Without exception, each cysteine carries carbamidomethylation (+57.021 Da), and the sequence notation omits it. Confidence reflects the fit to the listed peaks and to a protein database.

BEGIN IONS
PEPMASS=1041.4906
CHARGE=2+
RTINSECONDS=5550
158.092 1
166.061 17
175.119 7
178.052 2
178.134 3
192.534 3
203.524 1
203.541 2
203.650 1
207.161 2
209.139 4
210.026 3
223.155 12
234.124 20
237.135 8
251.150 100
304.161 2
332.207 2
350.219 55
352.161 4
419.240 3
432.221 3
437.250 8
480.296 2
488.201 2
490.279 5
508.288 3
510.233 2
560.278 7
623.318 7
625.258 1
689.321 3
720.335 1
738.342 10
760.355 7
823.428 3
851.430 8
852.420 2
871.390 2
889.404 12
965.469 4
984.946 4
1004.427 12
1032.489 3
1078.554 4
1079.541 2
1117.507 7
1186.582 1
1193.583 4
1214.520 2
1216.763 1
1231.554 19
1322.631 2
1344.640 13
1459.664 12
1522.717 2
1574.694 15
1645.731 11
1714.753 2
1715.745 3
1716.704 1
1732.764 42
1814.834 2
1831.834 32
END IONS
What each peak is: 175.12 [y1], 304.16 [y2], 432.22 [y3], 560.28 [y4], 689.32 [y5], 760.36 [y6], 889.40 [y7], 1004.43 [y8], 1117.51 [y9], 1231.55 [y10], 1344.64 [y11], 1459.66 [y12], 1574.69 [y13], 1645.73 [y14], 1732.76 [y15], 1831.83 [y16], 984.95 [y17(2+)], 251.15 [b2], 350.22 [b3], 437.25 [b4], 508.29 [b5], 623.32 [b6], 738.34 [b7], 851.43 [b8], 965.47 [b9], 1078.55 [b10], 1193.58 [b11], 1322.63 [b12], 158.09 [y1-NH3], 871.39 [y7-H2O], 1214.52 [y10-NH3], 1714.75 [y15-H2O], 1715.75 [y15-NH3], 332.21 [b3-H2O], 419.24 [b4-H2O], 490.28 [b5-H2O], 720.34 [b7-H2O], 223.16 [a2], 480.30 [a5], 823.43 [a8], 1032.49 [prec-H2O(2+)], 209.14 [internal HV-CO], 237.14 [internal HV]
First choice: LHVSADDINLDEAEQQER
Probability: 99%
Share of listed intensity explained: 86%
Backbone bonds with an ion: 17 of 17
Neutral mass: 2080.967 Da
Residues the ladder does not order: none

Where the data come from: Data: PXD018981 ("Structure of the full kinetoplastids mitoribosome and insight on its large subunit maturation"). The study's record names Leishmania tarentolae and Trypanosoma cruzi cruzi. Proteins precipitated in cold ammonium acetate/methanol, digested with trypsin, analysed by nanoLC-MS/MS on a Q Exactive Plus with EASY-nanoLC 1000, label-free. For digestion, trypsin was used. Note that fragmentation was by HCD.